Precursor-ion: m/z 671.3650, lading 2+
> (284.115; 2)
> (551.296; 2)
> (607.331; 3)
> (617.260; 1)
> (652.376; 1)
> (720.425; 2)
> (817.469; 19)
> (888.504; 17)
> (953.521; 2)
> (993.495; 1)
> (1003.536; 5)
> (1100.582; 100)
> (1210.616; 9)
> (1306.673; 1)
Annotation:
607.331 y4
720.425 y5 +L
817.469 y6 +P
888.504 y7 +A
1003.536 y8 +D
1100.582 y9 +P
Assignment: LQPDAPLWVRF - almost certain
Mods: none
Chemical formula: C65H96N16O15
Calculated monoisotopic mass: 1340.7241 Da
Mass error: -6.4 ppm
Share of listed intensity explained: 88%
Organism: Homo sapiens
Order not shown by the fragments: L1-Q2, W8-F11

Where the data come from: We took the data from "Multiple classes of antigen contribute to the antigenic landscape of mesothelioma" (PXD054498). The biological source of the sample is Homo sapiens. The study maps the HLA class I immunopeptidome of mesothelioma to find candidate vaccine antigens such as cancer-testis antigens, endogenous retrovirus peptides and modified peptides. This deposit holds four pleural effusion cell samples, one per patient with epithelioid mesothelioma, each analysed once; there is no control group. The sample: material: pleural effusion cells; clinical group: epithelioid malignant pleural mesothelioma; extract: HLA class I peptides (W6/32 immunoprecipitation). Proteolytic digestion was not part of the sample preparation. The experiment used Bruker Daltonics timsTOF series as its mass spectrometer.